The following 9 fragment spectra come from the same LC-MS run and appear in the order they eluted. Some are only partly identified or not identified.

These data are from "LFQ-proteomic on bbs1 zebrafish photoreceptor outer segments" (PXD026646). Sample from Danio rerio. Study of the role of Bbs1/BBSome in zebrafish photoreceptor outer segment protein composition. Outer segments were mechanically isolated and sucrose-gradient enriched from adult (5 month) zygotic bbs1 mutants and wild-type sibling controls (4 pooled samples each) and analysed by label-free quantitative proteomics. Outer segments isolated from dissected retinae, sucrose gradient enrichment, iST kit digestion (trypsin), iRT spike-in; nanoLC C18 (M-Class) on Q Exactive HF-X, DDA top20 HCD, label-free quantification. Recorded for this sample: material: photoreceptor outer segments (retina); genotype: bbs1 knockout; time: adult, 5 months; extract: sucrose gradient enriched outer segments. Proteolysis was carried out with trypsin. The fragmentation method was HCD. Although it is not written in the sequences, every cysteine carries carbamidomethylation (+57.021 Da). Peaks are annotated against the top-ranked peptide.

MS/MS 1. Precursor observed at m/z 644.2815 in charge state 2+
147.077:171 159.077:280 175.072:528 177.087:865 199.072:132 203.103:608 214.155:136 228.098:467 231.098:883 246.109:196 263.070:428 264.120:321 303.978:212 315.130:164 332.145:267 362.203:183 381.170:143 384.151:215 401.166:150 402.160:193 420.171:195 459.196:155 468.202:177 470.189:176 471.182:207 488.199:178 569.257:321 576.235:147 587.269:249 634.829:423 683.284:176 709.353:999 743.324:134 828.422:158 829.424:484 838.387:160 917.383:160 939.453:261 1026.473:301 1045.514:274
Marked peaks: y2 177.09; y3 264.12; y8 683.28; b2 231.10; b3 332.15; y2-H2O 159.08; y3-H2O 246.11; b4-H2O 401.17; b5-H2O 488.20; b6-H2O 587.27; a2 203.10
Rank 1: TETSSVSSSSASSA
Confidence: 0.90
Monoisotopic mass: 1286.5474 Da
Backbone bonds with an ion: 5 of 13

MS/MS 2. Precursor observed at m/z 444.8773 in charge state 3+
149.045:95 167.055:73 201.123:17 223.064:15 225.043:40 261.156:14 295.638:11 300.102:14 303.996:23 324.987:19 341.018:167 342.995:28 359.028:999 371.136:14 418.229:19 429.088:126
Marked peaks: y2 261.16
Rank 1: GANFHEVTTDNK
Confidence: 0.60
Other possibilities: another sequence or form (0.40)

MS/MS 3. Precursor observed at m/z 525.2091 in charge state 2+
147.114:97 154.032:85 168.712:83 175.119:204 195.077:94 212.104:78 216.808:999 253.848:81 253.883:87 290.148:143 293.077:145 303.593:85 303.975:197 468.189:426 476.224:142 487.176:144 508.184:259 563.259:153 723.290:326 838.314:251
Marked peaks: y1 175.12; y2 290.15; y3 476.22; y4 563.26; y5 723.29; y6 838.31; y7++ 468.19; b2 212.10; b2-NH3 195.08
Rank 1: NPDCSWDR
Confidence: 0.99
Monoisotopic mass: 1048.4032 Da
Backbone bonds with an ion: 7 of 7

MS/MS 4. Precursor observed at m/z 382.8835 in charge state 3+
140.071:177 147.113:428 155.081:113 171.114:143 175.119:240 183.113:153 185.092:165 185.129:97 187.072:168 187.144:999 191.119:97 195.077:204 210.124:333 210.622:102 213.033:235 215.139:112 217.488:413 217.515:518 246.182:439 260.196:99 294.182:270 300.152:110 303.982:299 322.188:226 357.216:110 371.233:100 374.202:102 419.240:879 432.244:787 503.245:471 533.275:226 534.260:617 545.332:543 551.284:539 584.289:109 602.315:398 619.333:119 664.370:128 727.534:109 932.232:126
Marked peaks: y1 147.11; y2 246.18; y4 432.24; y5 545.33; b4 374.20; b5 503.25; b6 602.32; y3-H2O 357.22
Rank 1: KGSTEVLGEVK
Confidence: 0.99
Monoisotopic mass: 1145.6292 Da
Backbone bonds with an ion: 6 of 10

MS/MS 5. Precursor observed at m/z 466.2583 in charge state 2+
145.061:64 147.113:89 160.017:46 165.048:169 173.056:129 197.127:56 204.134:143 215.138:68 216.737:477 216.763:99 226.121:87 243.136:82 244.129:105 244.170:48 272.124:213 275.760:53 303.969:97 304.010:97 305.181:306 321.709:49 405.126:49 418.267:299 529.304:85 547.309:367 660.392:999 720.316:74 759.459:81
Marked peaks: y1 147.11; y2 204.13; y3 305.18; y4 418.27; y5 547.31; y6 660.39; y7 759.46; b2 173.06; b3 272.12; y5-H2O 529.30; a2 145.06; a3 244.13; internal IT-H2O 197.13; internal IT 215.14; internal LE 243.14
Rank 1: DGVLEITGK
Confidence: 0.99
Monoisotopic mass: 930.5022 Da
Backbone bonds with an ion: 7 of 8

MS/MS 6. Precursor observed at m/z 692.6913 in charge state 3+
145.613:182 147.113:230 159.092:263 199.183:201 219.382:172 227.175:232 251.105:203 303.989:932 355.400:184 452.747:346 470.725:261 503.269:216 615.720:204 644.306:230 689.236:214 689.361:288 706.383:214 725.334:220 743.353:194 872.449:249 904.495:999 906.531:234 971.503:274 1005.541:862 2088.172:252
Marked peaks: y1 147.11; y6 706.38; y8 904.50; y8++ 452.75; y9 1005.54; y9++ 503.27; b7 743.35; y6-NH3 689.36; b7-H2O 725.33
Rank 1: QLASEDVNTITPTQGFNIK
Confidence: 0.90
Monoisotopic mass: 2075.0535 Da
Backbone bonds with an ion: 5 of 18

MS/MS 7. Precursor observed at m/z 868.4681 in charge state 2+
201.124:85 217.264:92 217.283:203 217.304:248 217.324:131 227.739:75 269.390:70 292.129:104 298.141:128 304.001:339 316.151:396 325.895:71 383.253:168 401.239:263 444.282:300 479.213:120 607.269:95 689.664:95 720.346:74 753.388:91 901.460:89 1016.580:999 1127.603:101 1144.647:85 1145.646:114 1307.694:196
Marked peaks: y4 444.28; y9 1016.58; y10 1144.65; y11 1307.69; b2 201.12; b3 316.15; y10-NH3 1127.60; b3-H2O 298.14; internal YQ 292.13; internal SDIY 479.21; y10 iso1 1145.65
Rank 1: LSDIYQPVTFQPLSK
Confidence: 0.90
Monoisotopic mass: 1734.9192 Da
Backbone bonds with an ion: 6 of 14

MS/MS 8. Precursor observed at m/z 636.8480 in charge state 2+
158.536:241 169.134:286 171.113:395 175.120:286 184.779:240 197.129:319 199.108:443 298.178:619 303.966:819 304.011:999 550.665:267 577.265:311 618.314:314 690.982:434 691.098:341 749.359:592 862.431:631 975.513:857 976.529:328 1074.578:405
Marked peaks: y6 618.31; y7 749.36; y8 862.43; y9 975.51; y10 1074.58; b2 199.11; b3 298.18; a2 171.11; internal PV-CO 169.13; internal PV 197.13
Rank 1: TPVLLMLGEGDK
Confidence: 0.90
Monoisotopic mass: 1271.6795 Da
Backbone bonds with an ion: 5 of 11

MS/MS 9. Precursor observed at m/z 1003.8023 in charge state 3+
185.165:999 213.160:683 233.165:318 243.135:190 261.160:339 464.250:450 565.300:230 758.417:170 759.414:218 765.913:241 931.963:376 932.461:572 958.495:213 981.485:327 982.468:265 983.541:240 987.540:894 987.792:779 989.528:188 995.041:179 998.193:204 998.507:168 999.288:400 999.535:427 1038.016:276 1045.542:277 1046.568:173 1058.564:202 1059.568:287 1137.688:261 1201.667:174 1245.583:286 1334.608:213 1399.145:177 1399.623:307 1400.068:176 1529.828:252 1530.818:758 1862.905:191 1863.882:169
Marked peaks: y4 464.25; y5 565.30; y11 1245.58; y16 1862.91; y17++ 981.49; y18++ 1038.02; y23++ 1334.61; y24++ 1399.15; b2 213.16; a2 185.17; precursor-CH4SO+++ 982.47
Rank 1: VLEDSDM[Oxidation]ELVFEIEVAEHDVETPYGK
Confidence: 0.90
Monoisotopic mass: 3008.3849 Da
Backbone bonds with an ion: 8 of 25